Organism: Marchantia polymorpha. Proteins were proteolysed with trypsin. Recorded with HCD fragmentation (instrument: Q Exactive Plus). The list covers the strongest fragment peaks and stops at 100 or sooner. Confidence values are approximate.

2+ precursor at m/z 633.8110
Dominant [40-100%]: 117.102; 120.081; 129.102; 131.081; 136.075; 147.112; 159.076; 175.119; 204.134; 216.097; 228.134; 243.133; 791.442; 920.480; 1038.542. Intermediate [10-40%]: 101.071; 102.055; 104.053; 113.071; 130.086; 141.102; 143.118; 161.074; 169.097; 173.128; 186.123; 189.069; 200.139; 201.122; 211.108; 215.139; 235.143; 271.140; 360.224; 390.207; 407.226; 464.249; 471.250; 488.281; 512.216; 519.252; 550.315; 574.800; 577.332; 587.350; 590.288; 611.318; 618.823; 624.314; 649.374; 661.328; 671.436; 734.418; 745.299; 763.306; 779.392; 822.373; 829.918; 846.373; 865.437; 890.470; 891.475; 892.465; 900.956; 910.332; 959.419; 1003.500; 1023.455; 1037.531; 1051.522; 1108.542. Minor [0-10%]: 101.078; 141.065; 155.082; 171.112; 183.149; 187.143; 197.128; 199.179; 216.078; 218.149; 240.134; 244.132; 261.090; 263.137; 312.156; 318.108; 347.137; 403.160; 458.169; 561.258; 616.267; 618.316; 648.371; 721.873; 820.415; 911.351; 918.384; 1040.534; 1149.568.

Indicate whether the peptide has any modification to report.
No modification to report.

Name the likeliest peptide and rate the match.
SAGMEGFVQGVGK - 99%

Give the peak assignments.
Imm-Q 101.071, Imm-E 102.055, Imm-M 104.053, Imm-F 120.081, y1-H2O 129.102, y1-NH3 130.086, a2 131.081, b2-H2O 141.065, y1 147.112, b2 159.076, y2-H2O 186.123, y2 204.134, b3 216.097, b4 347.137, y4 360.224, b5-H2O 458.169, y5-NH3 471.250, y5 488.281, y6 587.350, y12++ 590.288, y7 734.418, y8 791.442, y9 920.480, y10 1051.522, y11 1108.542
Apparently also in the isolation window: VQFNQALGPYK (2+, m/z 632.84): b2 228.134, y3 407.226, y4 464.249, y5 577.332, y6 648.371, y8 890.470